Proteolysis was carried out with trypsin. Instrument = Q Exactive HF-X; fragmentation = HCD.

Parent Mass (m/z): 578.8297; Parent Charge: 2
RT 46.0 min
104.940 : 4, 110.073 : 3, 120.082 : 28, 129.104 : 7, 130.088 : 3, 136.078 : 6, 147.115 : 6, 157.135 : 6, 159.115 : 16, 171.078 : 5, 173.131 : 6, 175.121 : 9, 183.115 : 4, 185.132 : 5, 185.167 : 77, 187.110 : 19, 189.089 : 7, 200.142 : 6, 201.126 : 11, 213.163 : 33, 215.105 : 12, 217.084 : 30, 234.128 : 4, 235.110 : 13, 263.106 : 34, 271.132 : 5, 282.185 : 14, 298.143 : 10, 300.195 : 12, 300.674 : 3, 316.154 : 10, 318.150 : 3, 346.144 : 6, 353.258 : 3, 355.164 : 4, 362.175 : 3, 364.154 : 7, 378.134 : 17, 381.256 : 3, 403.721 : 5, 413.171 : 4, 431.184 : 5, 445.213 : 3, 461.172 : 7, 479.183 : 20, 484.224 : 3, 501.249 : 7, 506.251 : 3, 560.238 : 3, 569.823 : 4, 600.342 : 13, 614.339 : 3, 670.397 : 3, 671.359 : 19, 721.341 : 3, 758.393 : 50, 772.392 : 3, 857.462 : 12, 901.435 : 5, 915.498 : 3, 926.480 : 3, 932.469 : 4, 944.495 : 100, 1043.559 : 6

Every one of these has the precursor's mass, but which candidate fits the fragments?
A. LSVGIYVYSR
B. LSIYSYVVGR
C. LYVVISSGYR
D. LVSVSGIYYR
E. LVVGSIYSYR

Answer: D (LVSVSGIYYR).

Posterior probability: 99%
Fragment annotation:
944.495 y8
185.167 a2
758.393 y6
213.163 b2
671.359 y5
187.110 VS internal
159.115 VS-CO internal
282.185 b3-H2O
857.462 y7
300.195 b3
175.121 y1
501.249 y3
136.078 immonium Y
1043.559 y9
569.823 precursor-H2O(2+)
926.480 y8-H2O
484.224 y3-NH3
614.339 y4
381.256 b4-H2O